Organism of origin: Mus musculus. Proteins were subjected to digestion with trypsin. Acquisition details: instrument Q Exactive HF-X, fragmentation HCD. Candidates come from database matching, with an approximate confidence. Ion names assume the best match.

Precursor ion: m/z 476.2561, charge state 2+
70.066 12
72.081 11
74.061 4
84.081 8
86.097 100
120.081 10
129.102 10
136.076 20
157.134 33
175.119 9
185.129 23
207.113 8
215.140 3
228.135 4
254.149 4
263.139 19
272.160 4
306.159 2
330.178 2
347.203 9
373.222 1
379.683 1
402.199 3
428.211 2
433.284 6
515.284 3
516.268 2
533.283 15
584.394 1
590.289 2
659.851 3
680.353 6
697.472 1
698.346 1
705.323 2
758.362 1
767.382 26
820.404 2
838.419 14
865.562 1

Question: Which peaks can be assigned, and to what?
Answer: 86.097 -> L/I immonium, 157.134 -> a2, 767.382 -> y6, 185.129 -> b2, 533.283 -> y4, 838.419 -> y7, 120.081 -> F immonium, 175.119 -> y1, 347.203 -> y3, 680.353 -> y5, 254.149 -> b3-H2O, 74.061 -> T immonium, 272.160 -> b3, 820.404 -> y7-H2O, 330.178 -> y3-NH3

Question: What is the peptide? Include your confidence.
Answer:
1) IASFWATR (99%)

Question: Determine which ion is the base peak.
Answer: The peak at m/z 86.097 belongs to L/I immonium, i.e. the immonium ion of leucine or isoleucine.

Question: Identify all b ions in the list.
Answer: b2 and b3.